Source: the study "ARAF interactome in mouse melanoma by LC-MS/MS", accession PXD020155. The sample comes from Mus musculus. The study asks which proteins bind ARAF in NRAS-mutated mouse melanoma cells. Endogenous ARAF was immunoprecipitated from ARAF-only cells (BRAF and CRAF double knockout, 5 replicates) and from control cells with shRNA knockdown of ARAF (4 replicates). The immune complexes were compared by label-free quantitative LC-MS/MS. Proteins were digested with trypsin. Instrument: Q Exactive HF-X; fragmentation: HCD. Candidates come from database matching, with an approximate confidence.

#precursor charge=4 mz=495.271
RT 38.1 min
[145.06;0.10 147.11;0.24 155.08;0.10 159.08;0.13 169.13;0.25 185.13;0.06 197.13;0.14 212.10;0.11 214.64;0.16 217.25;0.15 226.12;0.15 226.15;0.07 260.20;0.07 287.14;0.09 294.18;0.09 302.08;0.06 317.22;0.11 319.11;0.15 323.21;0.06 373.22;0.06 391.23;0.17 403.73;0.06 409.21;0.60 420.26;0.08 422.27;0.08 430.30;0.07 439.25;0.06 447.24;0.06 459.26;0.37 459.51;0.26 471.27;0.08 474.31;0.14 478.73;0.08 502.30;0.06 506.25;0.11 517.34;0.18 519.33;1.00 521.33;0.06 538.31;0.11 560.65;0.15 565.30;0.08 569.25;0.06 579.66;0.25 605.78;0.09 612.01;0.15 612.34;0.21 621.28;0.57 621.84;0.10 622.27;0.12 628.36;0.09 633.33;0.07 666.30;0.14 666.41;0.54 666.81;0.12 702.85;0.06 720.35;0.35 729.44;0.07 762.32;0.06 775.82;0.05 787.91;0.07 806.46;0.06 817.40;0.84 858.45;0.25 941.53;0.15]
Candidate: GSPGPQGAKEKPDGELLGIK
Probability: 90%
Modifications: none
Chemical formula: C86H144N24O29
Intensity explained: 21%
Bonds covered: 8 of 19
From protein: Treacle protein (Tcof1, O08784)
Species: Mus musculus
Stretches of unproven order: G1-S2, P5-K11, P12-L16
Explained peaks:
[145.06;0.10[b2] 147.11;0.24[y1] 155.08;0.10[n/a] 159.08;0.13[n/a] 169.13;0.25[n/a] 185.13;0.06[n/a] 197.13;0.14[n/a] 212.10;0.11[n/a] 214.64;0.16[n/a] 217.25;0.15[n/a] 226.12;0.15[n/a] 226.15;0.07[n/a] 260.20;0.07[y2] 287.14;0.09[n/a] 294.18;0.09[n/a] 302.08;0.06[n/a] 317.22;0.11[y3] 319.11;0.15[n/a] 323.21;0.06[n/a] 373.22;0.06[n/a] 391.23;0.17[n/a] 403.73;0.06[n/a] 409.21;0.60[n/a] 420.26;0.08[n/a] 422.27;0.08[n/a] 430.30;0.07[y4] 439.25;0.06[n/a] 447.24;0.06[n/a] 459.26;0.37[y18++++] 459.51;0.26[y18++++ 13C] 471.27;0.08[y9++] 474.31;0.14[n/a] 478.73;0.08[n/a] 502.30;0.06[n/a] 506.25;0.11[n/a] 517.34;0.18[n/a] 519.33;1.00[n/a] 521.33;0.06[n/a] 538.31;0.11[n/a] 560.65;0.15[y16+++] 565.30;0.08[n/a] 569.25;0.06[n/a] 579.66;0.25[y17+++] 605.78;0.09[n/a] 612.01;0.15[y18+++] 612.34;0.21[y18+++ 13C] 621.28;0.57[n/a] 621.84;0.10[n/a] 622.27;0.12[n/a] 628.36;0.09[n/a] 633.33;0.07[n/a] 666.30;0.14[n/a] 666.41;0.54[n/a] 666.81;0.12[n/a] 702.85;0.06[n/a] 720.35;0.35[n/a] 729.44;0.07[n/a] 762.32;0.06[n/a] 775.82;0.05[n/a] 787.91;0.07[n/a] 806.46;0.06[n/a] 817.40;0.84[n/a] 858.45;0.25[n/a] 941.53;0.15[y9]]